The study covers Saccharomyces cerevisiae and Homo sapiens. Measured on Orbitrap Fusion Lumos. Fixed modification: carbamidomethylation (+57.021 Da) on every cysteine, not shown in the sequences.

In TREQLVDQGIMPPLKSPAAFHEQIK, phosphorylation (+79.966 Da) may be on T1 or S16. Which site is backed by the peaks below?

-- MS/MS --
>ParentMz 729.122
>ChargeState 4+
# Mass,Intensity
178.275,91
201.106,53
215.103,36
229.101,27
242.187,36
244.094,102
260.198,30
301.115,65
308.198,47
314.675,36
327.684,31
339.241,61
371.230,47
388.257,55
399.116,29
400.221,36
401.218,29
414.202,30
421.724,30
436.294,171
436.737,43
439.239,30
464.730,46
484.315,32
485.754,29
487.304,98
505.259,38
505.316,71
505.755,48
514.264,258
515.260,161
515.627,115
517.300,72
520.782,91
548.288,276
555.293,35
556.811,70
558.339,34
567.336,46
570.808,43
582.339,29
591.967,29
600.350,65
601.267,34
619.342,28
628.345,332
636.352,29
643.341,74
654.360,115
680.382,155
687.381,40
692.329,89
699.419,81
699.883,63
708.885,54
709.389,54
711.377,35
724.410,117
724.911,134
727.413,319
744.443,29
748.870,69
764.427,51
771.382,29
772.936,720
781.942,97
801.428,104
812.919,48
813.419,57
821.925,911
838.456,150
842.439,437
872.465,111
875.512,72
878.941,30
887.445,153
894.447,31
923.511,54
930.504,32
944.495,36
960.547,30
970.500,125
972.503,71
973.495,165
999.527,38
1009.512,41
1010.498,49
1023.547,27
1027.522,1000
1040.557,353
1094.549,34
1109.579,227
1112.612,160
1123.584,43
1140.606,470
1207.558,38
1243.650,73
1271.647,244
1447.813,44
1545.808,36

y14++ at 821.925, b9 at 1027.522 and b10 at 1140.606 will fit S16 but will not fit T1. The position is S16, as in TREQLVDQGIMPPLKS(+79.97)PAAFHEQIK.

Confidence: confident, 99%
Interpreted peaks: {"int. MP-CO": 201.106, "int. VD": 215.103, "int. MP": 229.101, "y2-H2O": 242.187, "int. DQ": 244.094, "y2": 260.198, "int. DQG": 301.115, "int. PPL": 308.198, "b5++": 314.675, "y5++": 327.684, "int. PLK": 339.241, "y3-NH3": 371.230, "y3": 388.257, "y6++": 401.218, "int. DQGI": 414.202, "b7++": 421.724, "int. PPLK": 436.294, "y7++": 436.737, "int. IMPP": 439.239, "b8++": 485.754, "b9-H2O++": 505.259, "b9-NH3++": 505.755, "b9++": 514.264, "b4": 515.260, "y4": 517.300, "y9++": 520.782, "y14+++": 548.288, "y10-H3PO4++": 555.293, "b10++": 570.808, "y15+++": 591.967, "a5": 600.350, "y11-H3PO4++": 619.342, "b5": 628.345, "y5-H2O": 636.352, "y5": 654.360, "a6": 699.419, "y13-H3PO4++": 724.410, "y13-H3PO4++ iso1": 724.911, "b6": 727.413, "y14-H3PO4++": 772.936, "y6": 801.428, "y14-H2O++": 812.919, "y14-NH3++": 813.419, "y14++": 821.925, "y15-H3PO4++": 838.456, "b7": 842.439, "y7": 872.465, "y15++": 887.445, "y17-H3PO4++": 923.511, "b8": 970.500, "y17++": 972.503, "a9": 999.527, "b9-H2O": 1009.512, "b9-NH3": 1010.498, "b9": 1027.522, "y9": 1040.557, "y10-H3PO4": 1109.579, "a10": 1112.612, "b10-NH3": 1123.584, "b10": 1140.606, "y10": 1207.558, "a11": 1243.650, "b11": 1271.647, "y13-H3PO4": 1447.813}